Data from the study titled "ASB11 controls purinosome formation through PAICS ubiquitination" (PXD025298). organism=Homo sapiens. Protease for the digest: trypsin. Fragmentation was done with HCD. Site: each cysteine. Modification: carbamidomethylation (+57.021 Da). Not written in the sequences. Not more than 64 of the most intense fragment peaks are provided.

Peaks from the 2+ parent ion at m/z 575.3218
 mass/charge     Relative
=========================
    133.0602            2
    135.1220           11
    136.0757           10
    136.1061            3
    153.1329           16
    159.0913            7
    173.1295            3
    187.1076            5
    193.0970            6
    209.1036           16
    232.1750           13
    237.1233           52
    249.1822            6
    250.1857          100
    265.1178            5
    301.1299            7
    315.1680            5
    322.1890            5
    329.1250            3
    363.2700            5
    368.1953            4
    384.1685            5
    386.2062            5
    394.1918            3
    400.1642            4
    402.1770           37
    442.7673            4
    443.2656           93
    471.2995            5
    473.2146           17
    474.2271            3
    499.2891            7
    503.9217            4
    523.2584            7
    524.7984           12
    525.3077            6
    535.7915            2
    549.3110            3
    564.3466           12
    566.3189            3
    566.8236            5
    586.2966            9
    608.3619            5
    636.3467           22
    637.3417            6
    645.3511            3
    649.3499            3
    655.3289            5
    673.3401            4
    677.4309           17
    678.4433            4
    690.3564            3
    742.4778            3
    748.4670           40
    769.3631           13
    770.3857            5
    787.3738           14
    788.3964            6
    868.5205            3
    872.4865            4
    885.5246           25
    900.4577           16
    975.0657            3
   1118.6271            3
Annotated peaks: 135.1220 [y1-H2O], 136.0757 [Y immonium], 136.1061 [y1-NH3], 153.1329 [y1], 209.1036 [internal-HA], 232.1750 [y2-H2O], 237.1233 [a2], 250.1857 [y2], 265.1178 [b2], 301.1299 [internal-YH], 315.1680 [internal-LSN], 322.1890 [internal-HAL], 363.2700 [y3], 384.1685 [b3-H2O], 386.2062 [internal-ALSN], 394.1918 [b7++], 402.1770 [b3], 443.2656 [y8++], 473.2146 [b4], 524.7984 [y9++], 525.3077 [y9++ isotope], 564.3466 [y5], 566.3189 [prec-H2O++], 586.2966 [b5], 677.4309 [y6], 678.4433 [y6 isotope], 748.4670 [y7], 769.3631 [b7-H2O], 787.3738 [b7], 885.5246 [y8], 900.4577 [b8]
Candidate sequences: {"TYHALSNLPK(+6)": 0.99}
Molecular formula: C46[13C]6H82N14O15 | Theoretical neutral mass: 1148.6285 Da | Error: +0.4 ppm | Matched intensity: 79% | Backbone bonds with an ion: 8 of 9 | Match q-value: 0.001 | Protein: 26S proteasome non-ATPase regulatory subunit 11 (PSMD11, O00231) | Location: 176-185 | Residues the ladder does not order: S6-N7